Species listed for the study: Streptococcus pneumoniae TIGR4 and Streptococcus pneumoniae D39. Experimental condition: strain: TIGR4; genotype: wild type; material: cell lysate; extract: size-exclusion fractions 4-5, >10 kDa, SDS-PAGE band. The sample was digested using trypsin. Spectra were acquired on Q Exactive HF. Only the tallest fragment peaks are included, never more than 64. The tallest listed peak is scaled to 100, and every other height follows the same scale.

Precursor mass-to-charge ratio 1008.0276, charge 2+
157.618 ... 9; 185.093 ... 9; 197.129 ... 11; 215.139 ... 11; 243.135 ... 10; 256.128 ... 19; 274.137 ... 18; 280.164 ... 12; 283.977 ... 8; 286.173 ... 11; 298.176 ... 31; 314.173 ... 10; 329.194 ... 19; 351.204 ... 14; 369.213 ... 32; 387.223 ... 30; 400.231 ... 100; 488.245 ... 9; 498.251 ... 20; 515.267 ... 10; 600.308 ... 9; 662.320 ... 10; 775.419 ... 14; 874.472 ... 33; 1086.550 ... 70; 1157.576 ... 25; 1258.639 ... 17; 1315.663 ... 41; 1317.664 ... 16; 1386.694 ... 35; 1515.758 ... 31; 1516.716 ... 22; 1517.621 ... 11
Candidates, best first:
- ITTAIEAGTAPDVLFDAPGR, 99%
Mods: none | Elemental formula: C89H143N23O30 | Calculated monoisotopic mass: 2014.0371 Da | Mass error: +1.7 ppm | Matched intensity: 80% | Species: Streptococcus pneumoniae | Precursor neutral mass: 2014.041 Da | Order not fixed by the main ion series: I1-T2, T3-A4, P11-D12, P18-R20
Explained peaks:
197.129 b_2-H2O
215.139 b_2
243.135 internal IE
256.128 internal TTA-H2O
274.137 internal TTA
286.173 internal TAI
298.176 b_3-H2O
329.194 y_3
369.213 b_4-H2O
387.223 b_4
400.231 y_4
515.267 y_5
662.320 y_6
775.419 y_7
874.472 y_8
1086.550 y_10
1157.576 y_11
1258.639 y_12
1315.663 y_13
1386.694 y_14
1515.758 y_15